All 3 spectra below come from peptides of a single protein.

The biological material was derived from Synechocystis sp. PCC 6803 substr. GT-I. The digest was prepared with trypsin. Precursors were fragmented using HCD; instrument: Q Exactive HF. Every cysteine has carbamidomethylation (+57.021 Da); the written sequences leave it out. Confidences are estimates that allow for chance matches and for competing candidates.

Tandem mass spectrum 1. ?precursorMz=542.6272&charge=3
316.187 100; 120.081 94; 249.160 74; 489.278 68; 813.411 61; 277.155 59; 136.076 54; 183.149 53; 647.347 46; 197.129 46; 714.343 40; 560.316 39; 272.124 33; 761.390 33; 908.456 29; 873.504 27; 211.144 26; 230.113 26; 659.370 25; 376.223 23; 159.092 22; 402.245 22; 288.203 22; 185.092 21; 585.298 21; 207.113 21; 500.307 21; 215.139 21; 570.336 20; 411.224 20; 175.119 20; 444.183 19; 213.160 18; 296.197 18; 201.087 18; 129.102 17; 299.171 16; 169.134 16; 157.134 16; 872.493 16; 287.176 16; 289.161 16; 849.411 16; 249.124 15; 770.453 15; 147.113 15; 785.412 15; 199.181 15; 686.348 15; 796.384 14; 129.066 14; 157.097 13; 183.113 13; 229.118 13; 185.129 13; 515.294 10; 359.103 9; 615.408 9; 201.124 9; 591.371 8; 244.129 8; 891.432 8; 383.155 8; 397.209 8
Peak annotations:
imm F	120.081
imm Y	136.076
y1	175.119
a2	249.160
b2	277.155
y2	289.161
b3	376.223
y3	402.245
y4	489.278
y5	560.316
y6	647.347
y7	761.390
y8-NH3	891.432
y8	908.456
Peptide matches:
- IYVLTQFNSASLNR, probability 0.99

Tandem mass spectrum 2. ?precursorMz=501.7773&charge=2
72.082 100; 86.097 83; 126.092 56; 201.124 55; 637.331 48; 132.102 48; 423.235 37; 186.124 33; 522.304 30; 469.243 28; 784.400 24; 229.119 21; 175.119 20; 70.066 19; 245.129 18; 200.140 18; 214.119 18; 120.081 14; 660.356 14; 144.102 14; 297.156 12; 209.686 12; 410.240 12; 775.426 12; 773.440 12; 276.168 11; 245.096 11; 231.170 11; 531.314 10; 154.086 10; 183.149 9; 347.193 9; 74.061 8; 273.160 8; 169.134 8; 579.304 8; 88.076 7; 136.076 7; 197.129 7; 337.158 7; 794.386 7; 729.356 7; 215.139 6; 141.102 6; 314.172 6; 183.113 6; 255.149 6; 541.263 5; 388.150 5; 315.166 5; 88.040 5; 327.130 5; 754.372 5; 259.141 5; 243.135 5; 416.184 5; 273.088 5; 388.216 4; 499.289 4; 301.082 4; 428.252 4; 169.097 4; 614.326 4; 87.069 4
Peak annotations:
imm V	72.082
imm T	74.061
imm L/I	86.097
imm D	88.040
y1	132.102
a2	186.124
b2	214.119
y2	231.170
b3-H2O	297.156
b3	315.166
b4-H2O	410.240
b4	428.252
b5	499.289
b8-H2O	754.372
Peptide matches:
- NVTIADGTVI, probability 0.99

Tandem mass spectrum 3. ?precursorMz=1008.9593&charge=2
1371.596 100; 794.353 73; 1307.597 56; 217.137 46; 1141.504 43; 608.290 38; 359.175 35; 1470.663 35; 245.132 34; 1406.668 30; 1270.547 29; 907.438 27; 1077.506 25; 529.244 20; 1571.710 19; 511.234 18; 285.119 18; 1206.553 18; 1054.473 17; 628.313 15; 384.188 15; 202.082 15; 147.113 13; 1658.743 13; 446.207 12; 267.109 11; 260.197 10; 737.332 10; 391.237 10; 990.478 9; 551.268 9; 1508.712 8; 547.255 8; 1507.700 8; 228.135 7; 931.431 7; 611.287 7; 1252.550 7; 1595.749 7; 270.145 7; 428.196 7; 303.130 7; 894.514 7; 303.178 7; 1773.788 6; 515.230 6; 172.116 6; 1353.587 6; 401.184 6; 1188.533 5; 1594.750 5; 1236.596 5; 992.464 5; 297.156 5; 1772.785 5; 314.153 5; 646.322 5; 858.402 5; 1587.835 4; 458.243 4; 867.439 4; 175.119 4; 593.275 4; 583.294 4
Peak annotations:
y1	147.113
internal NS	202.082
a2	217.137
internal LN	228.135
b2	245.132
y2	260.197
internal NST-H2O	285.119
internal NST	303.130
b3	359.175
y3	391.237
b4-H2O	428.196
b4	446.207
b5-H2O	529.244
b5	547.255
y4	551.268
y5	608.290
b6-H2O	628.313
b6	646.322
y6	737.332
y7	794.353
b8-H2O	858.402
y8	907.438
y9-CH4SO	990.478
y9	1054.473
y10-CH4SO	1077.506
y10	1141.504
y11-CH4SO	1206.553
y11	1270.547
y12-CH4SO	1307.597
y12-H2O	1353.587
y12	1371.596
y13-CH4SO	1406.668
y13	1470.663
y14	1571.710
y15-CH4SO	1594.750
y15-CH4SO M+1	1595.749
y15	1658.743
y16	1772.785
y16 M+1	1773.788
Peptide matches:
- MLNSTVTESM(+15.99)IGEGCMIK, probability 0.99

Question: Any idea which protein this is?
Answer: Glucose-1-phosphate adenylyltransferase (glgC, P52415).

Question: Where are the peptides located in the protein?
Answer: IYVLTQFNSASLNR (63-76), MLNSTVTESMIGEGCMIK (311-328), NVTIADGTVI (430-439).

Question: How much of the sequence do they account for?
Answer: 42 of 439 residues; coverage 10%.